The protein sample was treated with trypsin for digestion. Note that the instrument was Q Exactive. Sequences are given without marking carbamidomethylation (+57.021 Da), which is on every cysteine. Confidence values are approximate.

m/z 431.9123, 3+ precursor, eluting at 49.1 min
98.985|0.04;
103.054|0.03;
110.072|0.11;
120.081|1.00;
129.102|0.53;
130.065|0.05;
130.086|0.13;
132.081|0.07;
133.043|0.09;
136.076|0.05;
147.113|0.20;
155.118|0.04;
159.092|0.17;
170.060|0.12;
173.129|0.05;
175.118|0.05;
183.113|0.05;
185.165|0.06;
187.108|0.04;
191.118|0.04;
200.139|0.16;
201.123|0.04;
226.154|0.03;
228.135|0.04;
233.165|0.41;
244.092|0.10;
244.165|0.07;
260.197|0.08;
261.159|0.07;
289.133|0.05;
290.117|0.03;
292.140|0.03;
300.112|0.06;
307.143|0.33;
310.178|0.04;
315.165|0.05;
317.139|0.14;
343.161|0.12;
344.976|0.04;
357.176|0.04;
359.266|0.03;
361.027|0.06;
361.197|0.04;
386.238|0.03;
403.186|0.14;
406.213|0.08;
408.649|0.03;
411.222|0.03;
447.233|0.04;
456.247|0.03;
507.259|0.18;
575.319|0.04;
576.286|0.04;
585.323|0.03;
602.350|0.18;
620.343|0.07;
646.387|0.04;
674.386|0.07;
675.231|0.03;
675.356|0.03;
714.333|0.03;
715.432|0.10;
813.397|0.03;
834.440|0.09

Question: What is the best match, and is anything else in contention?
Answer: LFAKDVLTVCK (0.99)

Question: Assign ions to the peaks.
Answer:
147.11 y1+
307.14 y2+
406.21 y3+
507.26 y4+
620.34 y5+
834.44 y7+
261.16 b2+
575.32 b5+
674.39 b6+
129.10 y1-H2O+
130.09 y1-NH3+
289.13 y2-H2O+
290.12 y2-NH3+
233.17 a2+
173.13 TV-CO internal
183.11 TV-H2O internal
200.14 AK internal
201.12 TV internal
315.17 AKD internal
120.08 imm. F
133.04 imm. C(cam)

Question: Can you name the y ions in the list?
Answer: y1, y2, y3, y4, y5 and y7.

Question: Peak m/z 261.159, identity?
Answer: The annotation at m/z 261.159 is b2+, which stands for the first 2 residues (LF), charge 1+.